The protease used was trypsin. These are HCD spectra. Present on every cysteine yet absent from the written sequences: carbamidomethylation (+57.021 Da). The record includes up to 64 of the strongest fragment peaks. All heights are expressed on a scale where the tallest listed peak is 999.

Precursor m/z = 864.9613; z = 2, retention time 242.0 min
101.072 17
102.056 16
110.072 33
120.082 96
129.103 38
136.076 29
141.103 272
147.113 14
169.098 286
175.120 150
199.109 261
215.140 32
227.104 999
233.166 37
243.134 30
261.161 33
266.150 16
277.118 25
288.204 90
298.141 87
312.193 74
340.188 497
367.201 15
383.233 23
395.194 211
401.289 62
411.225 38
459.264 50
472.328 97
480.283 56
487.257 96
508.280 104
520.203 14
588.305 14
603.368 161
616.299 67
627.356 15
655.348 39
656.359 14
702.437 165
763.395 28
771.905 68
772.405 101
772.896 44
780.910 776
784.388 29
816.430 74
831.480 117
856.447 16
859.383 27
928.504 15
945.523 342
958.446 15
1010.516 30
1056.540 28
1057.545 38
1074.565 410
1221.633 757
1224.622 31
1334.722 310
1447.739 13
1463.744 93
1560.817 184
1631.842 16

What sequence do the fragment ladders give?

The neutral mass calculated from the precursor m/z 864.9613 and charge 2+ is 1727.908 Da.

The y-ion series, read from the C-terminus, with a start of 19.018 (water plus a proton):
y1 175.120: +156.102 = R
y2 288.204: +113.084 = L/I
y3 401.289: +113.085 = L/I
y4 472.328: +71.039 = A
y5 603.368: +131.040 = M
y6 702.437: +99.069 = V
y7 831.480: +129.043 = E
y8 945.523: +114.043 = N
y9 1074.565: +129.042 = E
y10 1221.633: +147.068 = F
y11 1334.722: +113.089 = L/I
y13 1560.817: +226.095 = a gap that fits E + P (order open)
y14 1631.842: +71.025 = A
MH+ minus the last y ion: 97.07 = P

b-ion series, N-terminus onward, starting at 1.007 (a proton):
b2 169.098: +168.091 = a gap that fits A + P (order open)
b3 266.150: +97.052 = P
b4 395.194: +129.044 = E
b5 508.280: +113.086 = L/I
b6 655.348: +147.068 = F
b7 784.388: +129.040 = E

With a calculated mass of 1727.892 Da, PAPEIFENEVMALLR is the matched peptide. These steps cannot tell L from I.

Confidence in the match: 0.99
Labelled peaks: 175.12 [y1], 288.20 [y2], 401.29 [y3], 472.33 [y4], 603.37 [y5], 702.44 [y6], 831.48 [y7], 945.52 [y8], 1074.57 [y9], 1221.63 [y10], 1334.72 [y11], 1560.82 [y13], 780.91 [y13(2+)], 1631.84 [y14], 816.43 [y14(2+)], 169.10 [b2], 266.15 [b3], 395.19 [b4], 508.28 [b5], 655.35 [b6], 784.39 [b7], 928.50 [y8-NH3], 1057.55 [y9-NH3], 771.91 [y13-H2O(2+)], 772.41 [y13-NH3(2+)], 141.10 [a2], 367.20 [a4], 480.28 [a5], 627.36 [a6], 856.45 [parent-NH3(2+)], 199.11 [PE-CO internal], 215.14 [EI-CO internal], 227.10 [PE internal], 233.17 [IF-CO internal], 243.13 [EI internal], 261.16 [IF internal], 277.12 [FE internal], 298.14 [APE internal], 340.19 [PEI internal], 411.23 [APEI internal], 487.26 [PEIF internal], 520.20 [FENE internal], 616.30 [PEIFE internal], 102.06 [E immonium], 120.08 [F immonium]